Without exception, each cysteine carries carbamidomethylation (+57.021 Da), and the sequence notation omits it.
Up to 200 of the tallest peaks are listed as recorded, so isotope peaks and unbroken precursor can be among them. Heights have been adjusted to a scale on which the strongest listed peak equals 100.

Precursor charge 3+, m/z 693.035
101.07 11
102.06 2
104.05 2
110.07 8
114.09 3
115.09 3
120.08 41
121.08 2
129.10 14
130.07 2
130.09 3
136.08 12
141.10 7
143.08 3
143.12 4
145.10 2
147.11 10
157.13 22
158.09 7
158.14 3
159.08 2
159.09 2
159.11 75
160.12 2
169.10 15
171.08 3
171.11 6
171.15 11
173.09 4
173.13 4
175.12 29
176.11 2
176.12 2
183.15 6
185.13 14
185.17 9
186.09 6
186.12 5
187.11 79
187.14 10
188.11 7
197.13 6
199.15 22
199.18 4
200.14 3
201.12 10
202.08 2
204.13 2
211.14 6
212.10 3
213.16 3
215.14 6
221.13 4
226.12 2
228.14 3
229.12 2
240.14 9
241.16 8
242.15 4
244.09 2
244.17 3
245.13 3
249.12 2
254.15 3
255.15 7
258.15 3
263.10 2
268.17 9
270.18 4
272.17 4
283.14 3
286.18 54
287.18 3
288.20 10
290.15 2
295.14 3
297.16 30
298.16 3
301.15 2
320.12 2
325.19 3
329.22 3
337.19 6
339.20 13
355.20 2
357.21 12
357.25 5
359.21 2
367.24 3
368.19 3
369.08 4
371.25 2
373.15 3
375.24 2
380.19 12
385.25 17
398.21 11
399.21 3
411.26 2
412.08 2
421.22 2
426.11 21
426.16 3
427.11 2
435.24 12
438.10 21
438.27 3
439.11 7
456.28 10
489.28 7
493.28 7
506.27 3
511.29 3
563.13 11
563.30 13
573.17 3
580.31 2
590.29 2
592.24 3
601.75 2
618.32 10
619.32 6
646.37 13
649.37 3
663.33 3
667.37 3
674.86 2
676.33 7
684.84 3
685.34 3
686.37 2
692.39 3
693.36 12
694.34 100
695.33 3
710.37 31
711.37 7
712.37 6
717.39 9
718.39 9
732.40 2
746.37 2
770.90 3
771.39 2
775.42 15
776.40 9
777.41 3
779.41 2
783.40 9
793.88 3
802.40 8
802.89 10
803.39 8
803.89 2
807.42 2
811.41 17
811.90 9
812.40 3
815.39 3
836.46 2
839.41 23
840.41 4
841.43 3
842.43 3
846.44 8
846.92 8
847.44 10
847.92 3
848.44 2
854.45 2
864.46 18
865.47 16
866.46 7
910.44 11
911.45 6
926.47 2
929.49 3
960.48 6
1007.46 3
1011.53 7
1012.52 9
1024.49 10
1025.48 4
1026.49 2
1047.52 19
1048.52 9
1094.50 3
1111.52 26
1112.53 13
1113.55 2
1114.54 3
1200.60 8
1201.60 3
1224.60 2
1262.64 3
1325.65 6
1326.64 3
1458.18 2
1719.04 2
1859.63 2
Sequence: SVVVAPAQTLSNAEFQM[+15.9949]LR
Estimated confidence: 0.99
Chemical formula: C90H149N25O29S
Calculated mass: 2076.0674 Da
Source protein: Carbamoyl-phosphate synthase [ammonia], mitochondrial (CPS1, P31327)
Taxon: Homo sapiens
Observed mass: 2076.083 Da
Labelled peaks: 175.12 y1 +R | 288.20 y2 +L | 435.24 y3 +M[+15.9949] | 563.30 y4 +Q | 710.37 y5 +F | 839.41 y6 +E | 910.44 y7 +A | 1024.49 y8 +N | 1111.52 y9 +S | 1224.60 y10 +L | 1325.65 y11 +T | 663.33 y11^2 | 811.41 y14^2 +PAQ | 846.92 y15^2 +A | 187.11 b2 +SV | 286.18 b3 +V | 385.25 b4 +V | 456.28 b5 +A | 158.09 y1-NH3 | 646.37 y5-CH4SO | 775.42 y6-CH4SO | 1007.46 y8-NH3 | 1047.52 y9-CH4SO | 1094.50 y9-NH3 | 779.41 y14-CH4SO^2 | 802.40 y14-H2O^2 | 802.89 y14-NH3^2 | 169.10 b2-H2O | 268.17 b3-H2O | 367.24 b4-H2O | 438.27 b5-H2O | 836.46 b9-NH3 | 159.11 a2 | 357.25 a4 | 143.12 internal VA-CO | 171.11 internal VA | 171.15 internal VV-CO | 173.13 internal LS-CO | 186.09 internal NA | 187.14 internal TL-CO | 197.13 internal TL-H2O | 199.15 internal VV | 201.12 internal LS | 202.08 internal SN | 215.14 internal TL | 240.14 internal APA | 270.18 internal VVA | 297.16 internal PAQ | 339.20 internal VAPA | 368.19 internal APAQ | 398.21 internal PAQT | 511.29 internal PAQTL | 101.07 immonium Q | 102.06 immonium E | 104.05 immonium M | 120.08 immonium F | 121.08 immonium F isotope | 160.12 a2 isotope | 176.12 y1 isotope | 188.11 b2 isotope | 287.18 b3 isotope | 298.16 internal PAQ isotope | 399.21 internal PAQT isotope | 711.37 y5 isotope | 712.37 y5 2nd isotope | 803.39 y14-NH3^2 isotope | 803.89 y14-NH3^2 2nd isotope | 840.41 y6 isotope | 911.45 y7 isotope | 1025.48 y8 isotope | 1026.49 y8 2nd isotope | 1048.52 y9-CH4SO isotope | 1112.53 y9 isotope | 1326.64 y11 isotope

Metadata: The sample material stems from Homo sapiens. Experimental condition: method: Q Exactive, LC-MS/MS. Acquired with HCD fragmentation.